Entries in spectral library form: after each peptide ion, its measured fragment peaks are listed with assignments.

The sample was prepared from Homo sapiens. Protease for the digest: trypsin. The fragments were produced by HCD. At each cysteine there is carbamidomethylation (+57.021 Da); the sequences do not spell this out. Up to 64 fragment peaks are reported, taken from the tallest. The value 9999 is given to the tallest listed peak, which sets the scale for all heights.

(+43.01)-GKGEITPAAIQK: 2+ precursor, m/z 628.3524
127.0868,1077
129.1025,9999 "y_1-H2O"
130.0865,1504 "y_1-NH3"
136.0760,2109
141.1026,808
144.1136,759
147.0768,1893
147.1132,3267 "y_1"
169.0976,858
175.1194,1439
186.1242,5171
212.1033,955 "b_2-NH3"
229.1297,982 "b_2"
239.1504,682
240.1347,3476 "internal-PAA"
242.1501,765
257.1612,2031 "y_2-H2O"
258.1454,3354 "y_2-NH3"
260.1974,1867
268.1295,670
268.1414,858 "b_3-H2O"
274.1555,2775
275.1719,2706 "y_2"
282.1454,1317
286.1514,1134 "b_3"
291.1820,1433
296.1610,868
301.1875,1330
302.1505,1560
310.1404,5223
319.1769,1263
325.2242,1192
341.1824,2250 "internal-TPAA"
343.2346,1043
347.2296,1267
351.1669,3746
353.2188,1869 "internal-PAAI"
369.1772,3720
372.1896,744
388.2561,1815 "y_3"
401.2031,768 "internal-GEIT"
414.2718,691
415.1942,2323 "b_4"
418.2662,789
436.2560,1207
454.2668,1641
459.2930,1346 "y_4"
464.2508,1062
465.2139,1254
481.2770,994 "internal-PAAIQ"
500.2836,675 "a_5"
528.2784,712 "b_5"
568.3100,679
578.3421,723 "y_11++"
606.8507,694
610.3602,1613 "y_6-NH3"
611.3182,965 "b_6-H2O"
640.3318,824
728.4316,4039 "y_7"
768.4282,722
841.5168,1883 "y_8"
868.4532,1135 "b_9"
970.5590,937 "y_9"
1027.5809,3325 "y_10"
Confidence in the match: very high, 99%

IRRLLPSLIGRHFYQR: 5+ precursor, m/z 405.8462
175.1197,250 "y_1"
303.1783,214 "y_2"
312.7375,149
322.1875,110
326.7354,449 "b_5++"
375.6857,117 "y_5++"
403.7725,116
404.1920,9999
409.7711,433 "b_7-H2O++"
418.7780,1067 "b_7++"
425.9519,147 "b_11+++"
443.7599,119
461.3217,690
466.2421,284 "y_3"
473.7375,178 "y_7-NH3++"
475.3189,422 "b_8++"
482.2505,1417 "y_7++"
530.2814,145 "y_8-NH3++"
532.3267,308
538.7933,900 "y_8++"
552.7964,245
577.3380,148
595.3334,152 "y_9++"
613.3109,163 "y_4"
635.4346,111 "b_5-NH3"
699.4435,139
750.3717,194 "y_5"
758.4214,1037
Confidence in the match: very high, 99%